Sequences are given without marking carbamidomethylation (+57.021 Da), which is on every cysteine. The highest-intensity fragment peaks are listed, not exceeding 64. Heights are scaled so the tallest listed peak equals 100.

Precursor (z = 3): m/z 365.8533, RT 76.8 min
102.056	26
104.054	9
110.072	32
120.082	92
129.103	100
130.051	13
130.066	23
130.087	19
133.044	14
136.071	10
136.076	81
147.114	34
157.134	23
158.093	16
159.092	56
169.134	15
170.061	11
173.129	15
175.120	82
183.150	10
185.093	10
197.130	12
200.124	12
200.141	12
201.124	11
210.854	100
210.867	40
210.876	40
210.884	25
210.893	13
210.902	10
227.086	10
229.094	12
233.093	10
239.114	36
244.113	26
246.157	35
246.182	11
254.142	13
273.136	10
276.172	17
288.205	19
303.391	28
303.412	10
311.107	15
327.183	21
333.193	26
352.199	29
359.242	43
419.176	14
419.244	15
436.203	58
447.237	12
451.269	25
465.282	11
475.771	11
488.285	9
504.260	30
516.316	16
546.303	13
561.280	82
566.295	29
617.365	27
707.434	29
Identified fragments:
mz,ion
147.11,y1
333.19,y2
447.24,y3
504.26,y4
561.28,y5
276.17,b2
436.20,b3
129.10,y1-H2O
130.09,y1-NH3
419.18,b3-NH3
229.09,int. GGN
120.08,Imm-F
133.04,Imm-C(cam)
159.09,Imm-W
Suggested sequence: KFCVGGNWK (prob. 0.99)
PTMs: only the fixed ones
Theoretical neutral mass: 1094.5331 Da
Precursor mass error: +4.5 ppm
Explained intensity: 33%
Bond coverage: 7 of 8
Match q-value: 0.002
From protein: Triosephosphate isomerase (Tpi, P29613)
Position in protein: 4-12
Organism: Drosophila melanogaster
Measured neutral mass: 1094.538 Da
Order not shown by the fragments: K1-F2

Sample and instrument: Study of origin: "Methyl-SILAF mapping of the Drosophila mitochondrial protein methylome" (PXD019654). The sample was prepared from Drosophila melanogaster. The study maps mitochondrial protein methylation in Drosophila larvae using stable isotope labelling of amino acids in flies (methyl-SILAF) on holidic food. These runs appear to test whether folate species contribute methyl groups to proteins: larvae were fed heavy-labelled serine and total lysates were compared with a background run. Protease for the digest: trypsin. MS2 fragmentation method: HCD.